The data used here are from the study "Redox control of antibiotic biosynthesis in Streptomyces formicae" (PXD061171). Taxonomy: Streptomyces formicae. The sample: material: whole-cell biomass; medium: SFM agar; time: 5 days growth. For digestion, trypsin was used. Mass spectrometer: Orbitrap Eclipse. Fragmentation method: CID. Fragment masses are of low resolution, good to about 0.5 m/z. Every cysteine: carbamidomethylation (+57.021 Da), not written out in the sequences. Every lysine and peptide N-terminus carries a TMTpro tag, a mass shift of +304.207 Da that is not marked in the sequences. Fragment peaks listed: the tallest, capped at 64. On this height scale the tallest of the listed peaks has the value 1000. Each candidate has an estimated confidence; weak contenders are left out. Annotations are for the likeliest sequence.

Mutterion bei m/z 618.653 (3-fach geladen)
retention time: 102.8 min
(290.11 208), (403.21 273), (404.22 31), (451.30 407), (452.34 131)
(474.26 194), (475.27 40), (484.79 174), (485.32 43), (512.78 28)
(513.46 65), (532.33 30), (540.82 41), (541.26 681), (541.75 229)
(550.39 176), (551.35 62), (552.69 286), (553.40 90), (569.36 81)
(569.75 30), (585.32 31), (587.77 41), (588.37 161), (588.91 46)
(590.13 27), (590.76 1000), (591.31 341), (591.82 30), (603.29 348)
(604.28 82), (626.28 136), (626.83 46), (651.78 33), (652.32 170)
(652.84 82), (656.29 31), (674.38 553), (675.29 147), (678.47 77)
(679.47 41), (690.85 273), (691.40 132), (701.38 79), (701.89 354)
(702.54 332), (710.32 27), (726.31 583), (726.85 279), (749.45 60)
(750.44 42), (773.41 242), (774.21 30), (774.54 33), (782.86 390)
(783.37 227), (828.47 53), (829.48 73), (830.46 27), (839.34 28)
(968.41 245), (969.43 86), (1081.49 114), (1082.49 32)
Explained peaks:
- y2, 290.11
- y3, 403.21
- y4, 474.26
- y5, 603.29
- y6, 674.38
- y7, 773.41
- b3, 710.32
- b4, 839.34
- b5, 968.41
- b6, 1081.49
- b6++, 541.26
- b7++, 590.76
- b8++, 626.28
- b9++, 690.85
- b10++, 726.31
- b11++, 782.86
- y5-H2O, 585.32
- y6-H2O, 656.29
- y12-H2O++, 701.89
- b6-H2O++, 532.33
- y3 13C, 404.22
- y4 13C, 475.27
- y5 13C, 604.28
- y6 13C, 675.29
- b5 13C, 969.43
- b6 13C, 1082.49
Putative peptide: EEFEELVAEALDR (99%)
PTMs: only the fixed ones | Matched intensity: 59% | Bonds covered: 9 of 12 | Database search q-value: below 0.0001 | Observed mass: 1852.937 Da